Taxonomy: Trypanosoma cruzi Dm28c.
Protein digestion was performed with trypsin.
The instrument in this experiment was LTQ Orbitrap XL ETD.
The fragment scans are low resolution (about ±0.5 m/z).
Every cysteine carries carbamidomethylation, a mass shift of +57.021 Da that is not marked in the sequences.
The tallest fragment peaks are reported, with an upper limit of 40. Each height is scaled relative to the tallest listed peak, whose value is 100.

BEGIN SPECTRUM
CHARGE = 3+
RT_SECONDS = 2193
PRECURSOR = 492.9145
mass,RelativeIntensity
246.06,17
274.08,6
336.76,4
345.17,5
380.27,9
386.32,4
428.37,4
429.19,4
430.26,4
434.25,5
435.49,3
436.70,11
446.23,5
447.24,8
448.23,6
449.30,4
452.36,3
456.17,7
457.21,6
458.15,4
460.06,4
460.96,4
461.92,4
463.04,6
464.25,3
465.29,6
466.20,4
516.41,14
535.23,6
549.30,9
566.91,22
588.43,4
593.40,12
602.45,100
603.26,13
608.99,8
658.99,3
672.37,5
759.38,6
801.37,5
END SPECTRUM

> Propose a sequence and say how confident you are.
CIATGTNPIDMKR
Probability correct: 0.99

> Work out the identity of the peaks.
246.06 [a2]; 274.08 [b2]; 345.17 [b3]; 380.27 [y6^2]; 434.25 [y3]; 446.23 [b4]; 516.41 [y9^2]; 549.30 [y4]; 566.91 [y10^2]; 593.40 [y11-H2O^2]; 602.45 [y11^2]; 658.99 [y12^2]; 759.38 [y6]

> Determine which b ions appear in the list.
b2, b3 and b4.

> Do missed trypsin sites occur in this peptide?
It contains 1, located after K12.

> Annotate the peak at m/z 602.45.
Assignment for m/z 602.45: y11^2, i.e. the last 11 residues (ATGTNPIDMKR), charge 2+.